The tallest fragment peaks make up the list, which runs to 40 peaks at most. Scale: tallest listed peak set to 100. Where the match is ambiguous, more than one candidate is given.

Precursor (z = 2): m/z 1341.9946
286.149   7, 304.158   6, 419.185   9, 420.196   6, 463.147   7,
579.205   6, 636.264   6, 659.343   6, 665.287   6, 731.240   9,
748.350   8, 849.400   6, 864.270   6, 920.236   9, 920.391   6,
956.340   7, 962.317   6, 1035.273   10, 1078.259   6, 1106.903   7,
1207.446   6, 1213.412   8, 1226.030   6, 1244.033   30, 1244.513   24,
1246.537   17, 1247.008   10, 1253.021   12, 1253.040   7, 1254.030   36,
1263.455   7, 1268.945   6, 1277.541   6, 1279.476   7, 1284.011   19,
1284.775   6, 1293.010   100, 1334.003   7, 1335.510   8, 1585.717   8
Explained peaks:
ion	m/z
y_2 +ER	304.158
y_3 +D	419.185
y_6 +LSE	748.350
y_7 +T	849.400
b_7	920.236
b_8 +D	1035.273
y_2-H2O	286.149
parent-H3PO4^2+	1293.010
Ranked matches:
1. RGS[Phospho]QS[Phospho]DEDSC[Carbamidomethyl]SLHSQTLSEDER | toss-up, 60%
2. RGSQS[Phospho]DEDSC[Carbamidomethyl]SLHS[Phospho]QTLSEDER | long shot, 5%
Same sequence; the site is what is uncertain.
Observed mass: 2681.975 Da

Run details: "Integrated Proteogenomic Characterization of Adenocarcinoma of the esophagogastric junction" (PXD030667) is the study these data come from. Source species: Homo sapiens. Enzyme used for proteolysis: trypsin. Tandem mass spectra were obtained on autoflex.